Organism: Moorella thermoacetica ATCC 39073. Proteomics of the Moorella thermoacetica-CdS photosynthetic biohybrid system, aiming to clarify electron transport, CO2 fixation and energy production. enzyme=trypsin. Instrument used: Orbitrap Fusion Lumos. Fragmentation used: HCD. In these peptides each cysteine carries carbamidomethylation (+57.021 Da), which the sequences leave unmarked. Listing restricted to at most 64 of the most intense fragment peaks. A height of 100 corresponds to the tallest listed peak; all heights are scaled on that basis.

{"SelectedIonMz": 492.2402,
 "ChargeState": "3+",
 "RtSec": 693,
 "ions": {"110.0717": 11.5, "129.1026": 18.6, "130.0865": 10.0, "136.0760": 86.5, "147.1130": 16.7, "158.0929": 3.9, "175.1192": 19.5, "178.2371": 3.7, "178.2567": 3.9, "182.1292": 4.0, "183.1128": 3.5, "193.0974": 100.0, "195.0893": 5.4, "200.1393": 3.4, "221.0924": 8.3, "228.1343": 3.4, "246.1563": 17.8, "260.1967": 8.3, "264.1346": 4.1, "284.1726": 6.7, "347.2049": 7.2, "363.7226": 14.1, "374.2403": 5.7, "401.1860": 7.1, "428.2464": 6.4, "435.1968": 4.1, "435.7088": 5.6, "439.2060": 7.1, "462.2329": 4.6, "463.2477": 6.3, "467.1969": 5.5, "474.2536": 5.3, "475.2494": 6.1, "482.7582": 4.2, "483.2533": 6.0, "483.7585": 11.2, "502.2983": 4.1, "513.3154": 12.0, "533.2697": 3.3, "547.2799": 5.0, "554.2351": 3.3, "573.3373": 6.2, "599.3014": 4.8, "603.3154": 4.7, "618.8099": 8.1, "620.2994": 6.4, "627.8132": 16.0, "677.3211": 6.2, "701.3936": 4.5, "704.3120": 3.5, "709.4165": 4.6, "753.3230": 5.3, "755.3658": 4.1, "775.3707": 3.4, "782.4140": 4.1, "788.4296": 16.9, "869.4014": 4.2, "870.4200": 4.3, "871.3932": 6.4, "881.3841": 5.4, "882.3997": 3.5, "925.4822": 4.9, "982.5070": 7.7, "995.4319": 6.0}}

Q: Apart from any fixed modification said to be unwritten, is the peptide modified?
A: No modification to report.

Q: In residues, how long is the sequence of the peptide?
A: Number of residues: 14.

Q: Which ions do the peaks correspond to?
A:
147.1130,y1+
260.1967,y2+
374.2403,y3+
502.2983,y4+
573.3373,y5+
701.3936,y6+
788.4296,y7+
925.4822,y8+
463.2477,y8++
982.5070,y9+
599.3014,y11++
627.8132,y12++
221.0924,b2+
129.1026,y1-H2O+
130.0865,y1-NH3+
618.8099,y12-H2O++
193.0974,a2+
195.0893,internal-GH
200.1393,internal-NL-CO
228.1343,internal-NL
110.0717,imm. H
136.0760,imm. Y

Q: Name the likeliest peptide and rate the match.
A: GYGSQGHSQAQNLK
P(correct): 99%